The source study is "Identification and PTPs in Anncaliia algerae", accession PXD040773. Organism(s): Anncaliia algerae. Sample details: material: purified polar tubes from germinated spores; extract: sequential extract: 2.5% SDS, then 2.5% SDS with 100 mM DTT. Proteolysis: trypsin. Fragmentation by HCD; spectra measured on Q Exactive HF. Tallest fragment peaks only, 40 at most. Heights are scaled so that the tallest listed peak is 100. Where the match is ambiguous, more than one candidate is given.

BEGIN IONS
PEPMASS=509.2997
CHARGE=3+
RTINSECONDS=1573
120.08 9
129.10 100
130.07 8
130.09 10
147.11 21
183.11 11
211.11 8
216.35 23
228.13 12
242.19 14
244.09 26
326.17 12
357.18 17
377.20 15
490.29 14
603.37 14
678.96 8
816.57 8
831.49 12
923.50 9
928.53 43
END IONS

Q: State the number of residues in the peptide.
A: Peptide length = 13 residues.

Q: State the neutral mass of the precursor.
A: 1524.877 Da, i.e. (m/z − 1.00728) × 3.

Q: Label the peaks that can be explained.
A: 129.10 y1-H2O | 928.53 y8 | 244.09 int(NE) | 147.11 y1 | 357.18 b3 | 377.20 y3 | 603.37 y5 | 242.19 int(LK) | 490.29 y4 | 326.17 int(PDI) | 831.49 y7 | 228.13 b2 | 130.09 y1-NH3 | 923.50 b8 | 211.11 b2-NH3 | 130.07 y2-NH3++

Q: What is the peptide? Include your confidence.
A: INELKPDILLTEK
Match probability: 99%

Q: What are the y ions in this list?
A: y1, y3, y4, y5, y7 and y8.

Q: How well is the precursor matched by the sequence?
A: The calculated value is m/z 509.2994, and the resulting error is +0.6 ppm.